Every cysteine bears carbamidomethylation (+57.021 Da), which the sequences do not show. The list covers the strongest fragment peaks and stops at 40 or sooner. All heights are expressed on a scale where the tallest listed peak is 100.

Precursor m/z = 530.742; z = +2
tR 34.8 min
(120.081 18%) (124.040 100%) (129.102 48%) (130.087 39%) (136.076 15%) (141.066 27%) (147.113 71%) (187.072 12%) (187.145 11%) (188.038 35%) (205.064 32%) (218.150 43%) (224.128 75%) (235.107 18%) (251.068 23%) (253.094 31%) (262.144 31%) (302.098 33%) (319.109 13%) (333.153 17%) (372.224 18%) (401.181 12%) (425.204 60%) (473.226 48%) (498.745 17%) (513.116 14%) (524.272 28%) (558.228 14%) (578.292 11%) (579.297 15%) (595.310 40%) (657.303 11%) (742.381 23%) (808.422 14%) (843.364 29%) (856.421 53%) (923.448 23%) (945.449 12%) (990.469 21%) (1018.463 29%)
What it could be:
1) GM[+15.9949]NFAVYDK | 0.99
Elemental formula: C47H69N11O15S | Calculated mass: 1059.4695 Da | Peptide ends: one end was not made by the enzyme | Stretches of unproven order: G1-M2
Fragment ions:
120.081  imm(F)
129.102  y1-H2O
130.087  y1-NH3
136.076  imm(Y)
141.066  b2-CH4SO
147.113  y1
205.064  b2
262.144  y2
319.109  b3
425.204  y3
498.745  parent-CH4SO^2
524.272  y4
595.310  y5
742.381  y6
856.421  y7

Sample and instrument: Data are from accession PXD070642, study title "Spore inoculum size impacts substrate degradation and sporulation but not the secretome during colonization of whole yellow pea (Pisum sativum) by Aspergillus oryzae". The study's record names Lathyrus oleraceus and Aspergillus oryzae RIB40. The sample: material: aqueous extract of colonized pea; time: 7 days; medium: whole yellow pea (solid-state fermentation). Proteolytic enzyme: trypsin. Spectrometer: Orbitrap Exploris 480.